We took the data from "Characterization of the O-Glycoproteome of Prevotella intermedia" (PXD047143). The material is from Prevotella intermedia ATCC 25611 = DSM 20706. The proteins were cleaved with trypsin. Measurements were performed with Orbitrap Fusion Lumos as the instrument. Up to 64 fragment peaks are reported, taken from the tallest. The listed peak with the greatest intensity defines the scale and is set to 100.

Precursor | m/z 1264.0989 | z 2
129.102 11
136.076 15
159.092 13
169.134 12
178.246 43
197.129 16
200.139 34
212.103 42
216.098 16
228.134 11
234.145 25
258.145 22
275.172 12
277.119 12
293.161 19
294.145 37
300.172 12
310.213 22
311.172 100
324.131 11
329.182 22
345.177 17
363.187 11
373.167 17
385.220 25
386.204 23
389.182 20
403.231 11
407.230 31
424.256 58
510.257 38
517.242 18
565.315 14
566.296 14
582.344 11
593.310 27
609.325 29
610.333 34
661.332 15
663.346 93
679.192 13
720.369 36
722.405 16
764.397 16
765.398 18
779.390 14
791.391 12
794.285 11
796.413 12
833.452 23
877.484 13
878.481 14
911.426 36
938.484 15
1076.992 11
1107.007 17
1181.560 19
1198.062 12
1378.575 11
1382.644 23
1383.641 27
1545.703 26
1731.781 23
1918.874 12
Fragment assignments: y12+ 1382.64, y13+ +Y 1545.70, y14+ +W 1731.78, b2+ +NP 212.10, b3+ +V 311.17, b4+ +L 424.26, b5+ +W 610.33, b6+ +W 796.41, y1-H2O+ 129.10, y6-NH3+ 663.35, y7-H2O+ 791.39, y19-H2O++ 1198.06, b3-H2O+ 293.16, b3-NH3+ 294.15, b4-NH3+ 407.23, b5-NH3+ 593.31, b6-NH3+ 779.39, int PV-CO 169.13, int PV 197.13, int FE 277.12, int LW 300.17, int PVL 310.21, int WW 373.17, imm. Y 136.08, imm. W 159.09, y12+ isotope 1383.64
Possible peptides:
  NPVLWWWYSRENSETVFEGK (0.90)
Mods: none
Molecular formula: C119H163N29O33
Explained intensity: 50%
Backbone bonds with an ion: 7 of 19